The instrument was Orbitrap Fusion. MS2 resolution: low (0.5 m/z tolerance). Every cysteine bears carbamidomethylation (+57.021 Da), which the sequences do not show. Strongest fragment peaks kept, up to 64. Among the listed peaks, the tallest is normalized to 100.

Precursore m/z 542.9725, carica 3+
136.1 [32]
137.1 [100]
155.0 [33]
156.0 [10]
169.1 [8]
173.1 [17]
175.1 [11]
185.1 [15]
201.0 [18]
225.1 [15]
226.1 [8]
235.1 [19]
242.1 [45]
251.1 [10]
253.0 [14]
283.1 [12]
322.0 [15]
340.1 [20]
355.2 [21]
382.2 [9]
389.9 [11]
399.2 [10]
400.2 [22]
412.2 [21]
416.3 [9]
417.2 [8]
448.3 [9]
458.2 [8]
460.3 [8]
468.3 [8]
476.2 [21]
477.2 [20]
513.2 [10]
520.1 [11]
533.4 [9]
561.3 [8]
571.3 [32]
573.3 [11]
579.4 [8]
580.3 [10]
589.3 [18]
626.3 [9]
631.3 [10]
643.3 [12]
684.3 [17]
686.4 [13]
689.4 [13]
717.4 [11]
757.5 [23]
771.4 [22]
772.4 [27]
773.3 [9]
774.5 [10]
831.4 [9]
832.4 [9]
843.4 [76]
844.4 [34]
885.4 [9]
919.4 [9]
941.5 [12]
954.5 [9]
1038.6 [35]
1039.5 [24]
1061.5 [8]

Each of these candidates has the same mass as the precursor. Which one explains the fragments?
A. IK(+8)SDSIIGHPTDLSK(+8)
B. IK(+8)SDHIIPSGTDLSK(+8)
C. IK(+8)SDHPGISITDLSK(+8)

Option C, IK(+8)SDHPGISITDLSK(+8). Looking at matched b and y ions, we get 9 for A, 11 for B and 15 for C.

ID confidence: 99%
Annotation: 137.1 y1-H2O; 242.1 y2; 1038.6 y10; 155.0 y1; 571.3 y5; 1039.5 y10 isotope; 757.5 y14++; 771.4 y7; 355.2 y3; 589.3 b5; 684.3 y6 or b13-H2O++; 225.1 y2-NH3; 689.4 y13++; 686.4 b6; 941.5 y9; 561.3 a5; 169.1 b3++